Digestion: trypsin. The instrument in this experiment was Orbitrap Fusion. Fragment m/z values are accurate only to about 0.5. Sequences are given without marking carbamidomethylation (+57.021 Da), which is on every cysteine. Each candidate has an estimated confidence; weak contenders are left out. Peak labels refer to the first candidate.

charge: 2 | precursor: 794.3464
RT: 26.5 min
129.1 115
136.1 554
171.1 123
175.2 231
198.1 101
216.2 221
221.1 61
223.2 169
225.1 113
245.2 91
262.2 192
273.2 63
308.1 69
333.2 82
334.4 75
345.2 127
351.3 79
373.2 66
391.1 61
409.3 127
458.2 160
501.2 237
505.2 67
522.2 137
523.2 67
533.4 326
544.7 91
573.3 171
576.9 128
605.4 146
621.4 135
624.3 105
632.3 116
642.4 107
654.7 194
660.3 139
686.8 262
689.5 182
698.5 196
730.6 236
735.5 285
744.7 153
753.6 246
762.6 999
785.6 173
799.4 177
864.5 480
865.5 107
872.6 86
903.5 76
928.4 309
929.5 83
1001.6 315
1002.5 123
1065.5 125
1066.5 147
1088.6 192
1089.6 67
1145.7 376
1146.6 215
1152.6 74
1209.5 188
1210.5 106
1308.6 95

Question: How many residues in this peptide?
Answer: It has 14 residues.

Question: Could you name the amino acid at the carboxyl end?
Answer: Arginine (R)

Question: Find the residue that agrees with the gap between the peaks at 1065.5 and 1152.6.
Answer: For a gap of 87.1, the match is serine (S), with residue mass 87.0.

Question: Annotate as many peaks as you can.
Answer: y1 +R 175.2, y2 +S 262.2, y3 +M(ox) 409.3, y4 +L 522.2, y6 +NY 799.4, y7 +E 928.4, y8 +H 1065.5, y8 2+ 533.4, y9 +S 1152.6, y9 2+ 576.9, y10 +G 1209.5, y10 2+ 605.4, y11 2+ +Y 686.8, y12 2+ +S 730.6, b2 +GA 129.1, b3 +S 216.2, b7 660.3, b9 +EN 903.5, b10 +Y 1066.5, y2-NH3 245.2, y3-H2O 391.1, b3-H2O 198.1, b6-H2O 505.2, b7-H2O 642.4, b12-H2O 1308.6, a4 351.3, a7 632.3, precursor-H2O 2+ 785.6, imm(Y) 136.1, y7 13C 929.5, y10 13C 1210.5

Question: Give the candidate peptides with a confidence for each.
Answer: GASYGSHENYLM(ox)SR
P(correct): 0.99